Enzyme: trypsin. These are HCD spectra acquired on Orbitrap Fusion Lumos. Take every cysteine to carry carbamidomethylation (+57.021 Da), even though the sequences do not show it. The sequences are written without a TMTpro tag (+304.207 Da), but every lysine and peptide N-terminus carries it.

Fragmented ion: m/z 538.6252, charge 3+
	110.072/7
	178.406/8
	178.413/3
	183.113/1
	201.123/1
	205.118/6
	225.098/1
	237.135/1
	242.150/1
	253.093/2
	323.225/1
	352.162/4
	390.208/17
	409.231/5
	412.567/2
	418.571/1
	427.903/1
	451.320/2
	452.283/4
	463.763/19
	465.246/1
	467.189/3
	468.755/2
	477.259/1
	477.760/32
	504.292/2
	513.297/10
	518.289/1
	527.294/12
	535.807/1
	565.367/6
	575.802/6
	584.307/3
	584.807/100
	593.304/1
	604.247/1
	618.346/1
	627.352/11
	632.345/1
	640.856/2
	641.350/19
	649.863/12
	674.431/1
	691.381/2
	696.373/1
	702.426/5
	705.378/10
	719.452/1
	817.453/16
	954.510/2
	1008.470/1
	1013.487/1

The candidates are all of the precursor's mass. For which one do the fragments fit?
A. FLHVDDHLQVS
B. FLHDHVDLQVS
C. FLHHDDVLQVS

Pick B, FLHDHVDLQVS. Matches among the b and y ions: 7 for A, 12 for B and 9 for C.

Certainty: very strong, 99%
Marked peaks: b7^2 (584.81); b5^2 (477.76); b8^2 (641.35); y7-18^2 (390.21); b4 (817.45); b6^2 (527.29); b9^2 (705.38); imm H (110.07); b7-18^2 (575.80); b2 (565.37); y2 (205.12); b4^2 (409.23); b3 (702.43); b1 (452.28); int. DHV (352.16); int. DHVD (467.19); b5-18^2 (468.76); b5 (954.51); int. HD (253.09); int. HD-28 (225.10); int. HV (237.14); a3 (674.43); b6-18^2 (518.29); int. HVDL (465.25); b9-18^2 (696.37); b8-18^2 (632.35); int. LQ (242.15)